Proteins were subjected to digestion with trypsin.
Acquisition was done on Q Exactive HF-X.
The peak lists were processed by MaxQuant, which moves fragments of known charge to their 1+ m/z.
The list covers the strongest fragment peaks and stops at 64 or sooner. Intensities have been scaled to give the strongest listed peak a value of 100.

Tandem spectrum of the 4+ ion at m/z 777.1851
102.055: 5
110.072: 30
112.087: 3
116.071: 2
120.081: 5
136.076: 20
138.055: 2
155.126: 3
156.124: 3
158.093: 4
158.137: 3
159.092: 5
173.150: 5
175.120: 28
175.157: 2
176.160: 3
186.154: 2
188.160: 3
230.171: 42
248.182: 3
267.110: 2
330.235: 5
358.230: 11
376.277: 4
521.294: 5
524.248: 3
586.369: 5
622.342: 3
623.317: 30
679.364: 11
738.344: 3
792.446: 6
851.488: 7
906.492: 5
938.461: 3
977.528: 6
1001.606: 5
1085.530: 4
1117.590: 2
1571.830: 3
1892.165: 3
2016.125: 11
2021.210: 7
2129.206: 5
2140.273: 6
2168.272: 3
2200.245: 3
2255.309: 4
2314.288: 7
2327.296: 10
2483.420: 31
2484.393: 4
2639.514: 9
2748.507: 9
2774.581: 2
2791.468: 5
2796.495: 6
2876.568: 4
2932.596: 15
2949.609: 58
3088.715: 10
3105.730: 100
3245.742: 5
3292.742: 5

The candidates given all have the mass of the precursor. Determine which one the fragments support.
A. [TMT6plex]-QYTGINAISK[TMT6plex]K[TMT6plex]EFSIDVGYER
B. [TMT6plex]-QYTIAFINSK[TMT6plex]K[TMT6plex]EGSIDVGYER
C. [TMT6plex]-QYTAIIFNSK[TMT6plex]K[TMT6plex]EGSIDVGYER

[TMT6plex]-QYTGINAISK[TMT6plex]K[TMT6plex]EFSIDVGYER, choice A.

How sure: 99%
Marked peaks: {"175.120": "y1 +R", "524.248": "y4 +GYE", "623.317": "y5 +V", "738.344": "y6 +D", "938.461": "y8 +SI", "1085.530": "y9 +F", "1571.830": "y11 +K[TMT6plex]E", "2016.125": "y13 +SK[TMT6plex]", "2129.206": "y14 +I", "2200.245": "y15 +A", "2314.288": "y16 +N", "2484.393": "y18 +GI", "2748.507": "y20 +YT", "358.230": "b1 +[TMT6plex]-Q", "521.294": "b2 +Y", "622.342": "b3 +T", "679.364": "b4 +G", "792.446": "b5 +I", "906.492": "b6 +N", "977.528": "b7 +A", "1892.165": "b11", "2021.210": "b12 +E", "2168.272": "b13 +F", "2255.309": "b14 +S", "2483.420": "b16 +ID", "2639.514": "b18 +VG", "158.093": "y1-NH3", "330.235": "a1", "2140.273": "a13", "3105.730": "parent", "102.055": "imm E", "112.087": "imm R-NH3", "120.081": "imm F", "136.076": "imm Y", "230.171": "tag ion"}